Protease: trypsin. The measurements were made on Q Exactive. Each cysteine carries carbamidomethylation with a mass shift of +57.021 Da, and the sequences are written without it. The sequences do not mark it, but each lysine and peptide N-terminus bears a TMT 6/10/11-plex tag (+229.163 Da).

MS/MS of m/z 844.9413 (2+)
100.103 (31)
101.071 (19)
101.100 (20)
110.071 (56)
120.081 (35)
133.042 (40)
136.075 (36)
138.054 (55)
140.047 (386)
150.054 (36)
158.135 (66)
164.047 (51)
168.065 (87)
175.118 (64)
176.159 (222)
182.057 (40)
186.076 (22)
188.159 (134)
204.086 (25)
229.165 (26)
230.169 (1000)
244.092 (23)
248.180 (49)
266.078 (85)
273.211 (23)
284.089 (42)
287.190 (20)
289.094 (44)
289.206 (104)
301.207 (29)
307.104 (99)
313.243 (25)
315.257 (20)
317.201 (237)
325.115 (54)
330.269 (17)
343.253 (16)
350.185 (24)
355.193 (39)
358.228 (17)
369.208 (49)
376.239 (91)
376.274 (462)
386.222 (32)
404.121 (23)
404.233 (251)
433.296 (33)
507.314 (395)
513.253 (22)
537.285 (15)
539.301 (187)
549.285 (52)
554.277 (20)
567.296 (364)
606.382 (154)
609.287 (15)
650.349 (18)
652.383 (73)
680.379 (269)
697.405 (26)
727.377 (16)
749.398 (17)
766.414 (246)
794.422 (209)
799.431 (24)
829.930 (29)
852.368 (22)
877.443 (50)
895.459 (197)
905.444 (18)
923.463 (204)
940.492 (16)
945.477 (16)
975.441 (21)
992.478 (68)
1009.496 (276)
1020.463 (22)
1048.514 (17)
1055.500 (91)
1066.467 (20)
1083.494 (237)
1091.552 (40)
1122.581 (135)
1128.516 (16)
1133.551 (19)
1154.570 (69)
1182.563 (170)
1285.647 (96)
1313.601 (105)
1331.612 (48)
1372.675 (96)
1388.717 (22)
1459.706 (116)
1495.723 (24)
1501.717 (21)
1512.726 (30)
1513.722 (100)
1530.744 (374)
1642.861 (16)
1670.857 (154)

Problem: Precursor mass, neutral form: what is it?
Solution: Mass (neutral) 1687.868 Da, computed as (m/z − 1.00728) × 2.

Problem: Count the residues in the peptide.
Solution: 10 residues long.

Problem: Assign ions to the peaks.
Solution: 376.274 y1+ +K; 507.314 y2+ +M; 606.382 y3+ +V; 766.414 y4+ +C; 895.459 y5+ +E; 1009.496 y6+ +N; 1122.581 y7+ +L; 1285.647 y8+ +Y; 1372.675 y9+ +S; 317.201 b1+ +S; 404.233 b2+ +S; 567.296 b3+ +Y; 680.379 b4+ +L; 794.422 b5+ +N; 923.463 b6+ +E; 1083.494 b7+ +C; 1182.563 b8+ +V; 1313.601 b9+ +M; 877.443 y5-H2O+; 992.478 y6-NH3+; 386.222 b2-H2O+; 549.285 b3-H2O+; 1066.467 b7-NH3+; 289.206 a1+; 376.239 a2+; 539.301 a3+; 652.383 a4+; 1055.500 a7+; 1154.570 a8+; 244.092 int NE; 404.121 int NEC; 133.042 C(cam) immonium; 136.075 Y immonium; 230.169 whole tag

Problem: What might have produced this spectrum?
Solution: SSYLNECVMK, confident

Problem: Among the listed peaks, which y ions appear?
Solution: y1, y2, y3, y4, y5, y6, y7, y8 and y9.

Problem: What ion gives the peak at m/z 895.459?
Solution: The ion observed at m/z 895.459 is y5+. It represents the last 5 residues (ECVMK), charge 1+.